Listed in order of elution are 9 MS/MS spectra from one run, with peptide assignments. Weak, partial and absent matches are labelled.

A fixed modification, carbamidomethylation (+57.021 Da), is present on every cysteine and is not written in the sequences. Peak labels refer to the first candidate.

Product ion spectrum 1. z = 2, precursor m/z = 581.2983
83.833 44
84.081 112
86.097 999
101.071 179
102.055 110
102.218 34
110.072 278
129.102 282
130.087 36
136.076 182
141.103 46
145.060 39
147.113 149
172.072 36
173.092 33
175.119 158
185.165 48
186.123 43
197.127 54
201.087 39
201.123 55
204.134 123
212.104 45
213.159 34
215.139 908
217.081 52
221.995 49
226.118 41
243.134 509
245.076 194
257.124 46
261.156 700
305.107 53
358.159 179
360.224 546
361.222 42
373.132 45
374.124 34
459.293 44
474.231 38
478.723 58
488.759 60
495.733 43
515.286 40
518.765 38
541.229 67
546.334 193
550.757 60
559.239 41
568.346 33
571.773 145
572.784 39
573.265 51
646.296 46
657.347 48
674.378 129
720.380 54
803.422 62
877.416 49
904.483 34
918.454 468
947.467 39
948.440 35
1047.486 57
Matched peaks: none made
ID: no confident match

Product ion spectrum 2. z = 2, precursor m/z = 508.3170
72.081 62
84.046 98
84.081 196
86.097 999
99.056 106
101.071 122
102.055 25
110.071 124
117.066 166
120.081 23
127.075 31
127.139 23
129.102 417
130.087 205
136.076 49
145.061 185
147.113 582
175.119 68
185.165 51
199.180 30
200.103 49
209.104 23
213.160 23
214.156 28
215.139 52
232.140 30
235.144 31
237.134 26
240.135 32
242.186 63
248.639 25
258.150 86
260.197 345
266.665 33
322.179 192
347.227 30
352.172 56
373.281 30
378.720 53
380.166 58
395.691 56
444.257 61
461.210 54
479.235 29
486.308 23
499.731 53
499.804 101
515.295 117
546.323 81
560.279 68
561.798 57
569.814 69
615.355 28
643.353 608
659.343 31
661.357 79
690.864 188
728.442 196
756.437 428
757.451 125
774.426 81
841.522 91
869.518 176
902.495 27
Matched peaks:
- immonium L/I, 86.097
- b6, 643.353
- y1, 147.113
- b7, 756.437
- y1-H2O, 129.102
- y2, 260.197
- y1-NH3, 130.087
- a7, 728.442
- immonium K-NH3, 84.081
- b6²⁺, 322.179
- b8, 869.518
- immonium Q, 101.071
- b5, 515.295
- p-NH3²⁺, 499.804
- immonium Q-NH3, 84.046
- y8-H2O, 841.522
- b5²⁺, 258.150
- y2-H2O, 242.186
- immonium V, 72.081
- b4, 444.257
- b7²⁺, 378.720
- internal-AQ, 200.103
- y3, 373.281
- a6, 615.355
ID: RSTVAQILK [fair]

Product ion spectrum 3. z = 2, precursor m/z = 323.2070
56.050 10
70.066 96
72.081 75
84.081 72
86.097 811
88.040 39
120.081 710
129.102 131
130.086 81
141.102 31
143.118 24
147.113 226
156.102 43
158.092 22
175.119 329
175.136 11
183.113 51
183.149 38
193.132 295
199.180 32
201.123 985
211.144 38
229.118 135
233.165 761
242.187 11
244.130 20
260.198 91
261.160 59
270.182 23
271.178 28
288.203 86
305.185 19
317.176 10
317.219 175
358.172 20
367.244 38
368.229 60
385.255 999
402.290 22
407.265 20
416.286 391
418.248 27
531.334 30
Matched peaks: none made
ID: unassigned

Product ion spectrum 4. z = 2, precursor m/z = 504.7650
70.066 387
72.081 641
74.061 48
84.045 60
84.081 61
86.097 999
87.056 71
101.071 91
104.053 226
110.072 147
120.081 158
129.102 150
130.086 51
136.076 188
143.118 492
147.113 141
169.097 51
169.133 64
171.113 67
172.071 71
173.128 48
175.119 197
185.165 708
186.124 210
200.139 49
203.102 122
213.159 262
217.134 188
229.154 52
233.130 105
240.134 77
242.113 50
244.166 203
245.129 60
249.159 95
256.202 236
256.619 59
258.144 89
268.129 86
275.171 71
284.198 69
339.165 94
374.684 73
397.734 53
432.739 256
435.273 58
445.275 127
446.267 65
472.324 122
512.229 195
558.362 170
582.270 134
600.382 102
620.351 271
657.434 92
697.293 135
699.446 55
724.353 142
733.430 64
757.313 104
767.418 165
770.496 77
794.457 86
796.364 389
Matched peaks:
- immonium L/I, 86.097
- a2, 185.165
- immonium V, 72.081
- y6, 796.364
- b2, 213.159
- immonium M, 104.053
- y1, 175.119
- immonium F, 120.081
- y5, 697.293
- y4, 582.270
- immonium E-H2O, 84.045
ID: VIVDEFMR [tentative] / SGPFGQIFR [speculative]
Probable second peptide in the scan: HTLCMNVVLGIQK (3+), giving y1 147.113, y2 275.171, y4 445.275, b4 512.229, y5 558.362, b6 757.313

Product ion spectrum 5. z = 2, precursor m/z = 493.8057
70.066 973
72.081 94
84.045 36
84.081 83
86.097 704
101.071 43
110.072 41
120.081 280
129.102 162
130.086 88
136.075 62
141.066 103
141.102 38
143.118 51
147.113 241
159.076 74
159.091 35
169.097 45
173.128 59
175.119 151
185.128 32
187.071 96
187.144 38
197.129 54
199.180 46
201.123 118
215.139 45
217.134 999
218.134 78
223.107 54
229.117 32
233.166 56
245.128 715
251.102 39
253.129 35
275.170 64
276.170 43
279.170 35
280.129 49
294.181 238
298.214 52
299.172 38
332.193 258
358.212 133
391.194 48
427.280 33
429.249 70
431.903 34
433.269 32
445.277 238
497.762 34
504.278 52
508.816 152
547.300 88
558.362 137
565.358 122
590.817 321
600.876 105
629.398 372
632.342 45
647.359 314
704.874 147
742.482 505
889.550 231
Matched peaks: none made
ID: none found

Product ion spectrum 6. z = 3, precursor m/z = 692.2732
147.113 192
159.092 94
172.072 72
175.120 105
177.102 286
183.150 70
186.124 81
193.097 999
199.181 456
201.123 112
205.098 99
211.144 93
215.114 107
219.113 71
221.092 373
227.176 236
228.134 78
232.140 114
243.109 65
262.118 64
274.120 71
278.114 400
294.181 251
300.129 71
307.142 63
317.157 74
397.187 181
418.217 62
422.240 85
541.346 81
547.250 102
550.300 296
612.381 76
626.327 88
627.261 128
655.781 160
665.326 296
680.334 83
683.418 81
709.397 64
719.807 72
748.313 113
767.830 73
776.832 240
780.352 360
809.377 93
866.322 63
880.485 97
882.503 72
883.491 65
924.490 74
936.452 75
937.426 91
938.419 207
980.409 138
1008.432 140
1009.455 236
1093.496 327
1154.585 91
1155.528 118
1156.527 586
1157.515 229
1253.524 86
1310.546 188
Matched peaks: none made
ID: unidentified

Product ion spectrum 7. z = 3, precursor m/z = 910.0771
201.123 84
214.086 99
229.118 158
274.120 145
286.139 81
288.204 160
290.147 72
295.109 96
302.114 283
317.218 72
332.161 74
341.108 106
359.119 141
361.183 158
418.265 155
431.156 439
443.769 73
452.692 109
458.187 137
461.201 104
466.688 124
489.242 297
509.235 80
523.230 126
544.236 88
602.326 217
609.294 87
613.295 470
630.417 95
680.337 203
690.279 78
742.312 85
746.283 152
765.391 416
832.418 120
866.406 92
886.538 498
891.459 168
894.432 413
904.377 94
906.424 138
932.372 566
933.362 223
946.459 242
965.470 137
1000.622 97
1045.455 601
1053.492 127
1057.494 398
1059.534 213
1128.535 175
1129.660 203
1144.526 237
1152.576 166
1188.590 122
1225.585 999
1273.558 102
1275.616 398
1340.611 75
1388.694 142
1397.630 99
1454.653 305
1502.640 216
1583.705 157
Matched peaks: none made
ID: unidentified
A peptide near this m/z would explain some peaks: ASIHAEAPEFVDM[+15.9949]SVEQEILVTGIK (3+), giving y3 317.218, y4 418.265, y6 630.417, b7 680.337, b11 1152.576

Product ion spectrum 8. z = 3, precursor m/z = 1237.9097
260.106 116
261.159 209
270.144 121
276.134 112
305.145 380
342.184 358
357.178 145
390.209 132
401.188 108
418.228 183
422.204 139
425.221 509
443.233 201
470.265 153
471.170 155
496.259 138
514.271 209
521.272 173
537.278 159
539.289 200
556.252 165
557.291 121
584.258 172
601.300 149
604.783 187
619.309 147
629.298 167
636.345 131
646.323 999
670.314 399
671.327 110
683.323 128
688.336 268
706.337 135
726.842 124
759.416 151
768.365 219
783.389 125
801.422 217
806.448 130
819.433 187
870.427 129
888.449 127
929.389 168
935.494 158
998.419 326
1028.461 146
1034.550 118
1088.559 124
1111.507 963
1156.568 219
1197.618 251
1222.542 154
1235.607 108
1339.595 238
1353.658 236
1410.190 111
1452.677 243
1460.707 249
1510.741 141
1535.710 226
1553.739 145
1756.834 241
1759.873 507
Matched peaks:
- y6, 646.323
- y3, 305.145
- internal-LPM, 342.184
- b7-H2O, 688.336
- y16, 1756.834
- b8-H2O, 801.422
- internal-PMLTA, 514.271
- internal-PMLT, 443.233
- b8, 819.433
- y4, 418.228
- y6-NH3, 629.298
- b5-H2O, 470.265
- y7, 759.416
- b4-H2O, 357.178
- b7, 706.337
- y8-H2O, 870.427
- y8, 888.449
- b11-H2O, 1088.559
- b6-H2O, 557.291
- b3-H2O, 270.144
- b12, 1235.607
ID: SLSSLSMISSIEWMQFQPPAEHSYSELPMLTAN [good]
Theoretical neutral mass: 3710.7307 Da; Matched intensity: 35%; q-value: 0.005; Taxon: Psylliodes chrysocephalus

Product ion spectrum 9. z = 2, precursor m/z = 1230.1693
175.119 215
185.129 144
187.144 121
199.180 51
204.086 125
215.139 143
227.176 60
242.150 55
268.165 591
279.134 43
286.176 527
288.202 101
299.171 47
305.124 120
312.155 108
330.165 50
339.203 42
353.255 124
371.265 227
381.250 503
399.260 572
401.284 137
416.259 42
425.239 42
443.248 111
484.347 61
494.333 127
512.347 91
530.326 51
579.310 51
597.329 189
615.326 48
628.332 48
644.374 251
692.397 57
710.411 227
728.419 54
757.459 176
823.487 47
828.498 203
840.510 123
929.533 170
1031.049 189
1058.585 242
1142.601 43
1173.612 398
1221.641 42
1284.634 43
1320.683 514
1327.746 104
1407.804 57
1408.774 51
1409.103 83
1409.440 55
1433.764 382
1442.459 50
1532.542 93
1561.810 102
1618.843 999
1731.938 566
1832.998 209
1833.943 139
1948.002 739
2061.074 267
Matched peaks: none made
ID: none found

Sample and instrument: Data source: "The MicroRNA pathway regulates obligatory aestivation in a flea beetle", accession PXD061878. In terms of species, the sample is from Psylliodes chrysocephalus. Whole bodies of four females pooled, urea/thiourea extraction, chloroform/methanol precipitation, trypsin digestion in RapiGest, C18 StageTip cleanup; nano-LC reversed phase on Q Exactive HF, data-dependent top-10 HCD, label-free quantification in MaxQuant. Experimental condition: material: whole body, adult females (pool of 4). Protein digestion was performed with trypsin. The experiment used HCD for fragmentation.